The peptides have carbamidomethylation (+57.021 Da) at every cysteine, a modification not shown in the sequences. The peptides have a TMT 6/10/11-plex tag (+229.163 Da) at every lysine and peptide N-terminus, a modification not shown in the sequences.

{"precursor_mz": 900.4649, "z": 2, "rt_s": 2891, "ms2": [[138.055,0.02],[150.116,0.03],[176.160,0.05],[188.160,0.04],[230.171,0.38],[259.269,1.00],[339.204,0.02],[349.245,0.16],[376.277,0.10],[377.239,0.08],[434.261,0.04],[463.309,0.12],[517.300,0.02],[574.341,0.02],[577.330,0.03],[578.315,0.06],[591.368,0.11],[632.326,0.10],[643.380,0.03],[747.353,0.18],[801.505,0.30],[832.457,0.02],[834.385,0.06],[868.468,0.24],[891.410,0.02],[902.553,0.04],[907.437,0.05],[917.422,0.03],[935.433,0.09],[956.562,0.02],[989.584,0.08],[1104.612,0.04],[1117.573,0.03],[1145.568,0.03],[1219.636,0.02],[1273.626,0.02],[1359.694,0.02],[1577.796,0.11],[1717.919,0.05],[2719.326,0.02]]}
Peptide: FGM[+15.9949]DDSTPIQSK, 99%
Chemical formula: C72[13C]8H128N16[15N]2O26S
Share of listed intensity explained: 59%
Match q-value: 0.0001
From protein: Protein translocase subunit SecA (secA, P28366)
Location: 561-572
Measured neutral mass: 1798.915 Da
Residues the ladder does not order: P8-I9
Ions assigned: y1 = 376.277, y2 = 463.309, y3 = 591.368, y5 = 801.505, y6 = 902.553, y7 = 989.584, y8 = 1104.612, y9 = 1219.636, b1 = 377.239, b2 = 434.261, y3-NH3 = 574.341, y11-CH4SO = 1359.694, b3-CH4SO = 517.300, b4-CH4SO = 632.326, b5-CH4SO = 747.353, b6-CH4SO = 834.385, b7-CH4SO = 935.433, b9-CH4SO = 1145.568, b10-CH4SO = 1273.626, a1 = 349.245, prec-CH4SO++ = 868.468, int(PIQ) = 339.204, intact tag = 230.171

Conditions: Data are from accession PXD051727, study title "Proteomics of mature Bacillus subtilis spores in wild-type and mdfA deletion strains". The specimen is from Bacillus subtilis PY79. Recorded for this sample: strain: PY79; material: mature spores; extract: high pH reversed-phase peptide fraction; fraction: 3. Digestion: trypsin. Instrument of acquisition: Orbitrap Fusion.